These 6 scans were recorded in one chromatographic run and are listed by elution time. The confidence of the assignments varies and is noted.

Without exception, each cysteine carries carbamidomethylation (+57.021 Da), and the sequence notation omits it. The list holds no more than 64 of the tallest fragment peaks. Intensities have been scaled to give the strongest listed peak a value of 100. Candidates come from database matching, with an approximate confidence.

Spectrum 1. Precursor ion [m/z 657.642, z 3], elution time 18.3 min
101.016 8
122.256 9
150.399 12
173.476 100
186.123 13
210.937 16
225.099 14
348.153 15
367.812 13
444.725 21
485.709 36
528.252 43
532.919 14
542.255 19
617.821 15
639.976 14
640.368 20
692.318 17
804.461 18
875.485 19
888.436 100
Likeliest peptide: NVHDNKM[+15.9949]DIPVSEEEAK (tentative)
Labelled peaks:
444.725 y8^2
485.709 b8^2
542.255 b9^2
692.318 y6
888.436 y8

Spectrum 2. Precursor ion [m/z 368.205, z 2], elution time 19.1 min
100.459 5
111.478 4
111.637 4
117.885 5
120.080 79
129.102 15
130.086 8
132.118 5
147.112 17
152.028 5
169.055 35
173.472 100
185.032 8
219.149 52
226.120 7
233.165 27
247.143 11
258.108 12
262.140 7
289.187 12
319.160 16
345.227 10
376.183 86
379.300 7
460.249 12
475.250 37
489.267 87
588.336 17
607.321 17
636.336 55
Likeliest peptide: VFIGGDK (firm)
Mods: none
Labelled peaks:
120.080 Imm-F
129.102 y1-H2O
130.086 y1-NH3
147.112 y1
219.149 a2
247.143 b2
262.140 y2
319.160 y3
376.183 y4
489.267 y5
636.336 y6

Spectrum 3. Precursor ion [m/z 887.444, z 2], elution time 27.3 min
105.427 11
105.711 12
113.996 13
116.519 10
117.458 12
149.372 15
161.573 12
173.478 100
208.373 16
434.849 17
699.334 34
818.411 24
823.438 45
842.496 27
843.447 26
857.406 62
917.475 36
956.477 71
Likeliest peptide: GRQEATVDVPSQEMVK (tentative)
Labelled peaks:
699.334 b13^2
818.411 y7
857.406 b8
917.475 y8
956.477 b9

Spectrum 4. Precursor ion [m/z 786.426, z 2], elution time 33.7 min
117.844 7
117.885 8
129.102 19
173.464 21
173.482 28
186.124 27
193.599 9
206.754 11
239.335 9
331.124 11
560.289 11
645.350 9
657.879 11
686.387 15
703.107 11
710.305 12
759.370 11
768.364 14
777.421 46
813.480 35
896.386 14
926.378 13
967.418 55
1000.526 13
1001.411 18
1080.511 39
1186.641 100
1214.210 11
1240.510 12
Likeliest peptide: EAGKPFEPIGTNALK (good)
Mods: none
Labelled peaks:
129.102 y1-H2O
657.879 y12^2
686.387 y13^2
759.370 b7
777.421 p-H2O^2
813.480 y8
1186.641 y11

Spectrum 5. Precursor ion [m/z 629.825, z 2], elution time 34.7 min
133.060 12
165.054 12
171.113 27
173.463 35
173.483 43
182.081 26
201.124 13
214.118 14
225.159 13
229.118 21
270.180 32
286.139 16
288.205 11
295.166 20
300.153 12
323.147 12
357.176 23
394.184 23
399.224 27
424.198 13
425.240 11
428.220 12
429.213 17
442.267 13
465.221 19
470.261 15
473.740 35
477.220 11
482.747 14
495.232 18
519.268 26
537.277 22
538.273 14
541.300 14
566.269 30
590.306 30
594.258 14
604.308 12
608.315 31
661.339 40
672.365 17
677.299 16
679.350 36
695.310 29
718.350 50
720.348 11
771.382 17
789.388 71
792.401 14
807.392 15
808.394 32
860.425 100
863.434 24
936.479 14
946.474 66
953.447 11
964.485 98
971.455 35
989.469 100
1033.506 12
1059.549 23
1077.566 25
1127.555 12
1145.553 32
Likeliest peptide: unidentified

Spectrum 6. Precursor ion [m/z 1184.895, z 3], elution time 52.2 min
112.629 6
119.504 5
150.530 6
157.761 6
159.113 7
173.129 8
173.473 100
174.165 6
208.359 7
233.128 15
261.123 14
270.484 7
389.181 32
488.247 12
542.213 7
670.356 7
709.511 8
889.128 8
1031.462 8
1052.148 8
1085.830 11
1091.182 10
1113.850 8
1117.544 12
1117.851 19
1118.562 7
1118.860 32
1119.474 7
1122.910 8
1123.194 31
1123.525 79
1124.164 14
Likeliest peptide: unassigned

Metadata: Taxonomy: Schizosaccharomyces japonicus. Sample conditions: material: vegetative cells; genotype: Pab2-TurboID fusion; treatment: bait: Pab2-TurboID proximity labeling; extract: streptavidin enrichment of biotinylated proteins. Protein digestion was performed with trypsin. Instrument used: Orbitrap Fusion. Fragmentation used: HCD.